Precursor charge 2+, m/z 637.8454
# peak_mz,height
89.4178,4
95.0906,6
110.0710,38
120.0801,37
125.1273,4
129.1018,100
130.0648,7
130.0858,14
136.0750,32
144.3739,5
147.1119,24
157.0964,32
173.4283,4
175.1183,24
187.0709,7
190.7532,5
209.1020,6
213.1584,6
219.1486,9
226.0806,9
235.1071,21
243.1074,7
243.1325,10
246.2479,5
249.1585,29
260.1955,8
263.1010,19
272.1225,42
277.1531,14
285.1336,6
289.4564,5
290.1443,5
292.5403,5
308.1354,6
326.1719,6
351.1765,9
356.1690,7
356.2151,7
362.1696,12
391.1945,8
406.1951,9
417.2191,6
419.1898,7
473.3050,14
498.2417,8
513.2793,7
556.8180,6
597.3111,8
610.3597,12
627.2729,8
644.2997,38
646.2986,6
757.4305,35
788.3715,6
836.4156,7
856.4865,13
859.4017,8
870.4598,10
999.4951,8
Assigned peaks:
129.1018: a2
272.1225: b3
110.0710: imm H
120.0801: imm F
757.4305: y7
157.0964: b2
147.1119: y1
235.1071: DF-CO internal
263.1010: DF internal
130.0858: y1-NH3
473.3050: y5
362.1696: VDF internal
610.3597: y6
351.1765: HAAA internal
391.1945: a4
260.1955: y2
419.1898: b4
356.1690: FHA internal
285.1336: FH internal
209.1020: HA internal
First choice: GVDFVFHAAALK (99%)
Chemical formula: C61H91N15O15; Precursor error: -4.4 ppm; Matched intensity: 55%; Source protein: UDP-glucose 4-epimerase (capD, A0A0K2GG11); Residues: 76-87; Residues whose order the peaks leave open: G1-V2

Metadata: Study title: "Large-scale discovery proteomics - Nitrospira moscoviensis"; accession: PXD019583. Origin (species): Nitrospira moscoviensis. Proteolysis: trypsin. Which instrument? Q Exactive.